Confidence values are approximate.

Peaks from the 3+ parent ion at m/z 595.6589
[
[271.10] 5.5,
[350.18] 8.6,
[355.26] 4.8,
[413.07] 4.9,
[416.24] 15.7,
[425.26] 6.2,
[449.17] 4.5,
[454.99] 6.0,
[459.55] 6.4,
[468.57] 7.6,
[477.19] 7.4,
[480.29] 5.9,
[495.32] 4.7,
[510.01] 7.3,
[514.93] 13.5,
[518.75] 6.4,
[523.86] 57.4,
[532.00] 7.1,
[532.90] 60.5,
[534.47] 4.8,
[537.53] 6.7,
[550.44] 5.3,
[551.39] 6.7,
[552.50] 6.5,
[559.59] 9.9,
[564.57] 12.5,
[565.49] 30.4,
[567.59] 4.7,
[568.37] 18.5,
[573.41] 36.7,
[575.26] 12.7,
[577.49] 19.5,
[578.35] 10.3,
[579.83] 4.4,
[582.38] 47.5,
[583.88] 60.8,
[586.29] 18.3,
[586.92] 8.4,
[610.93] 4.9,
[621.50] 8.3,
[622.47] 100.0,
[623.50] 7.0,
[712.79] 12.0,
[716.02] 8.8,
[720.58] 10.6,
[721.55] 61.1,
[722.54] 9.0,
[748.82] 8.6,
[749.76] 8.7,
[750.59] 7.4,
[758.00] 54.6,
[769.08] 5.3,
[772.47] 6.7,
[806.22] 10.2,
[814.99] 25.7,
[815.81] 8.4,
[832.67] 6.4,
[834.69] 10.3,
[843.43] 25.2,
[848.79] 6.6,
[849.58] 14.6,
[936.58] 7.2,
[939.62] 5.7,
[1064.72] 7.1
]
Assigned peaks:
y(3)+ 355.26
y(5)+ 565.49
y(6)+ 622.47
y(7)+ 721.55
y(8)+ 849.58
y(8)++ 425.26
y(14)++ 758.00
y(15)++ 814.99
y(16)++ 843.43
b(3)+ 271.10
b(5)+ 534.47
b(9)+ 936.58
b(10)+ 1064.72
b(10)++ 532.90
b(11)++ 582.38
b(12)++ 610.93
b(14)++ 716.02
b(15)++ 772.47
y(15)-H2O++ 806.22
y(16)-H2O++ 834.69
b(4)-H2O+ 350.18
b(10)-H2O++ 523.86
b(11)-H2O++ 573.41
y(6)+ isotope 623.50
y(7)+ isotope 722.54
Leading candidate: VGNPR(+10.01)EDGTQVGPIISK(+8.01) [99%]
Elemental formula: C63[13C]12H127N17[15N]6O26; Calculated mass: 1783.9547 Da; Precursor mass error: +0.1 ppm; Cleavages seen: 10 of 16; Protein's organism: Staphylococcus aureus; Stretches of unproven order: P4-R5, E6-T9, P13-I14, S16-K17

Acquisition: This sample is of Staphylococcus aureus subsp. aureus str. Newman origin. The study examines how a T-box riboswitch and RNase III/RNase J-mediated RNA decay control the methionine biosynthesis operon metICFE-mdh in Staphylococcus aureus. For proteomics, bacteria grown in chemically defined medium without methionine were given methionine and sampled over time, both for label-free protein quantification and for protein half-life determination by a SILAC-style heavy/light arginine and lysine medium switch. The peptides result from digestion with trypsin. Fragmentation was done with CID. MS2 resolution: low (0.5 m/z tolerance).